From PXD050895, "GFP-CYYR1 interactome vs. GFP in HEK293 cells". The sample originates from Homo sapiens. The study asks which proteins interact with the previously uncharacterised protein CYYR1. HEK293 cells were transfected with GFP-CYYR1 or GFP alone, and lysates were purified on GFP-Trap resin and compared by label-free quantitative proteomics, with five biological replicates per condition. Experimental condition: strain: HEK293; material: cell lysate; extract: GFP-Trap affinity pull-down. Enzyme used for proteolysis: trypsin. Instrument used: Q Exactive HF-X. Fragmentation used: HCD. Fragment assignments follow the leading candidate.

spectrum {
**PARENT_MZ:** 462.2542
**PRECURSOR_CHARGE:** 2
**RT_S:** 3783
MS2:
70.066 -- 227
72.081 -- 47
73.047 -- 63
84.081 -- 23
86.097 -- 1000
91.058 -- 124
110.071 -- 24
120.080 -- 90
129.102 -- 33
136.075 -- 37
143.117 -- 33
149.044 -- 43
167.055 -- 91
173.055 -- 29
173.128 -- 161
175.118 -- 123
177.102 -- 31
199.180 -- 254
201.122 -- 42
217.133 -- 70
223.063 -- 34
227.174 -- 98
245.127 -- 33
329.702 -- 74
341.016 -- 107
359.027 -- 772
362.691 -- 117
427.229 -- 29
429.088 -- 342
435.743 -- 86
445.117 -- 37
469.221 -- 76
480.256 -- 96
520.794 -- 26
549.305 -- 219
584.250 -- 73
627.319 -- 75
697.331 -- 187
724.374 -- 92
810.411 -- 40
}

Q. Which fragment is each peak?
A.
y1+: 175.118
y3+: 469.221
y4+: 584.250
y5+: 697.331
y6+: 810.411
b2+: 227.174
a2+: 199.180
L/I immonium: 86.097
Y immonium: 136.075

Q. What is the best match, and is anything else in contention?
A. {"LLLDMYR": "98%"}